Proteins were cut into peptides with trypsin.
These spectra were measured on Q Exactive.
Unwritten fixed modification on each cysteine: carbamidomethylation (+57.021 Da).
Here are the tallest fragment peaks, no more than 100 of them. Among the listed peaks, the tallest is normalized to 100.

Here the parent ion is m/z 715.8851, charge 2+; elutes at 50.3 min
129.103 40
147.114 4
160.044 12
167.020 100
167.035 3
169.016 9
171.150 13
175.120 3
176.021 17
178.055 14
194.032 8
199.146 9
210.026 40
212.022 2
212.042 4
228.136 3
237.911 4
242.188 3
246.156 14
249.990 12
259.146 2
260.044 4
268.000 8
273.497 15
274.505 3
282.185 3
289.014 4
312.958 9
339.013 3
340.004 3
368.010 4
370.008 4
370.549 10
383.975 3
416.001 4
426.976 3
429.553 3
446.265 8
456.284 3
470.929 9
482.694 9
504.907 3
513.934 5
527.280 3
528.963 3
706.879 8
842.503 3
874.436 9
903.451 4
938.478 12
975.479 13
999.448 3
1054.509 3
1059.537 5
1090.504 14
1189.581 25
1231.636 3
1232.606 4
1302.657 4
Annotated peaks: 175.120 = y1; 242.188 = b2; 246.156 = y2; 456.284 = b4; 527.280 = b11-NH3(2+); 706.879 = precursor-H2O(2+); 874.436 = y9; 975.479 = y10; 1090.504 = y11; 1189.581 = y12; 1302.657 = y13
Match: KIVDTGSAQVADAR (0.99)
Monoisotopic mass: 1429.7525 Da
Precursor mass error: +2.2 ppm
Backbone bonds with an ion: 7 of 13
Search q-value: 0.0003
Neutral mass: 1429.756 Da
Order not shown by the fragments: G6-D12